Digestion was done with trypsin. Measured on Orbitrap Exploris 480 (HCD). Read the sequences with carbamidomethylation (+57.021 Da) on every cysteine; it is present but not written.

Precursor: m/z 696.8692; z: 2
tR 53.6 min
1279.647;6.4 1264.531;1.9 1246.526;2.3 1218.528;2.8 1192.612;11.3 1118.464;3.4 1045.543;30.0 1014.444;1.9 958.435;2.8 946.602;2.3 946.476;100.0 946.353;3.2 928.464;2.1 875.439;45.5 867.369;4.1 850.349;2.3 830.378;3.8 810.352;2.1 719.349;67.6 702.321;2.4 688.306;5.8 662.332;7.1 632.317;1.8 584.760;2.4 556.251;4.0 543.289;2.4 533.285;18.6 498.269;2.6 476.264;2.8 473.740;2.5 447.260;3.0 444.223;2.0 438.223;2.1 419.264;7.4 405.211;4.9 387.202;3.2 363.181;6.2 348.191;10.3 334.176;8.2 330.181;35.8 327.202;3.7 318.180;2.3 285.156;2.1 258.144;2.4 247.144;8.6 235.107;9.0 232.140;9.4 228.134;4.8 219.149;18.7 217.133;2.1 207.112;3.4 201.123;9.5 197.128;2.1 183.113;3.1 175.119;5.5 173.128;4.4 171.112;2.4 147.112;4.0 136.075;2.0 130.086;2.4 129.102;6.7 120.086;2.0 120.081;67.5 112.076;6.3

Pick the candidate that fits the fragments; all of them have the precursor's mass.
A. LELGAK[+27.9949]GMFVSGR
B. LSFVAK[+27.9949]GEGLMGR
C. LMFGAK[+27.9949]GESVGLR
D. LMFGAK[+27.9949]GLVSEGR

Result: B, LSFVAK[+27.9949]GEGLMGR. Matched b and y ions stand at 3 for A, 17 for B, 2 for C and 3 for D.

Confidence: 0.90
Ion assignments:
* 946.476 = y9
* 719.349 = y7
* 120.081 = immonium F
* 875.439 = y8
* 330.181 = b3-H2O
* 1045.543 = y10
* 219.149 = int. FV-CO
* 533.285 = y5
* 1192.612 = y11
* 348.191 = b3
* 201.123 = b2
* 232.140 = y2
* 235.107 = int. SF
* 247.144 = int. FV
* 334.176 = int. SFV
* 419.264 = a4
* 662.332 = y6
* 1279.647 = y12
* 363.181 = y3
* 175.119 = y1
* 405.211 = int. SFVA
* 228.134 = int. AK[+27.9949]
* 173.128 = a2
* 327.202 = int. VAK[+27.9949]
* 207.112 = int. SF-CO
* 183.113 = b2-H2O
* 447.260 = b4
* 476.264 = y4
* 473.740 = y9 2+
* 171.112 = int. VA
* 702.321 = y7-NH3
* 318.180 = int. FVA
* 285.156 = int. AK[+27.9949]G
* 438.223 = y8 2+
* 928.464 = y9-H2O